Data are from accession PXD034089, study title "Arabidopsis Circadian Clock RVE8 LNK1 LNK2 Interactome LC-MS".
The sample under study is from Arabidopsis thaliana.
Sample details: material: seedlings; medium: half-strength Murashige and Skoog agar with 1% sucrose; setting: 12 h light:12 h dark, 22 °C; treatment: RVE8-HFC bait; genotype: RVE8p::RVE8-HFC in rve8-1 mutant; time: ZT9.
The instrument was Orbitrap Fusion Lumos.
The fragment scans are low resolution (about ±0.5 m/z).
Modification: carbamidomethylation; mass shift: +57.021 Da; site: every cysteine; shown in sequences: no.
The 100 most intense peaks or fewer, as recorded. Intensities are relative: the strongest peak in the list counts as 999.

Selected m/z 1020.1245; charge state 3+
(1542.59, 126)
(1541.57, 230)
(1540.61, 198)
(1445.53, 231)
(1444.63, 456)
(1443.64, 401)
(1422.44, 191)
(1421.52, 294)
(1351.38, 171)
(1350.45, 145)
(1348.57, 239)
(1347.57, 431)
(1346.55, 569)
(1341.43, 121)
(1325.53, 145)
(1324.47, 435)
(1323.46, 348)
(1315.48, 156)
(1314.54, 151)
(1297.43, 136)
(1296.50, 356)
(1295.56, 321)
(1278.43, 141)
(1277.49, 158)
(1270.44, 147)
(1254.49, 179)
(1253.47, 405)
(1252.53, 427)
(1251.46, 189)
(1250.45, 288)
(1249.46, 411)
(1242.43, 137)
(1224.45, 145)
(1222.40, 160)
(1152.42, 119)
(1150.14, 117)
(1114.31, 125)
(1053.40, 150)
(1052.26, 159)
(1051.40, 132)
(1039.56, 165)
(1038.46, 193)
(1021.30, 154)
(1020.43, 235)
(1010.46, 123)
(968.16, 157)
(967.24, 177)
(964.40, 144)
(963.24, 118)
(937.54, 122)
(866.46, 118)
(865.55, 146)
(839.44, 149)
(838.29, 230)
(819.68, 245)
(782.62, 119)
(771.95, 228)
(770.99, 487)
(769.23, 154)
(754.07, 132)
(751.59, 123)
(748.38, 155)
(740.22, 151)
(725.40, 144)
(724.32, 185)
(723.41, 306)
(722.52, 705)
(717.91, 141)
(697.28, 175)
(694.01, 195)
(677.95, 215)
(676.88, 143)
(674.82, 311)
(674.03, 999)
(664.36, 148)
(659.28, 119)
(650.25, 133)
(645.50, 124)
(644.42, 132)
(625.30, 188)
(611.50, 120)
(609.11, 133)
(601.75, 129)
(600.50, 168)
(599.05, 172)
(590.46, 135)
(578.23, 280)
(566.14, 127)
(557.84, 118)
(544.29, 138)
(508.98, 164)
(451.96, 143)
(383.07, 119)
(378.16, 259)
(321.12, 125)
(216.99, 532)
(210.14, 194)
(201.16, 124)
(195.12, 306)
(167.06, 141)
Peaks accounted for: 321.12 is y3 +SSK, 378.16 is y4 +G, 578.23 is y6 +AE, 748.38 is y8 +AV, 964.40 is y10 +TD, 1051.40 is y11 +S, 1152.42 is y12 +T, 1249.46 is y13 +P, 625.30 is y13++, 1346.55 is y14 +P, 674.03 is y14++, 1443.64 is y15 +P, 722.52 is y15++, 1540.61 is y16 +P, 770.99 is y16++, 819.68 is y17++ +P, 216.99 is b2 +[+42.0106]-SS, 838.29 is b7, 1350.45 is b12, 1421.52 is b13 +A, 659.28 is y7-H2O, 383.07 is b4-H3PO4, 740.22 is b7-H3PO4, 1252.53 is b12-H3PO4, 1323.46 is b13-H3PO4, 839.44 is b7 13C, 1250.45 is y13 13C, 1253.47 is b12-H3PO4 13C, 1347.57 is y14 13C, 1422.44 is b13 13C, 1541.57 is y16 13C
Suggested sequence: [+42.0106]-SSS[+79.9663]PSRNPTNAEAPPPPPTSTDAVAEGSSK
Match probability: 0.60
Other possibilities: [+42.0106]-SSSPS[+79.9663]RNPTNAEAPPPPPTSTDAVAEGSSK (confidence 0.25); [+42.0106]-S[+79.9663]SSPSRNPTNAEAPPPPPTSTDAVAEGSSK (confidence 0.10)
Protein match: Protein REVEILLE 8 (RVE8, Q8RWU3) | Protein positions: 2-31 | Neutral mass: 3057.352 Da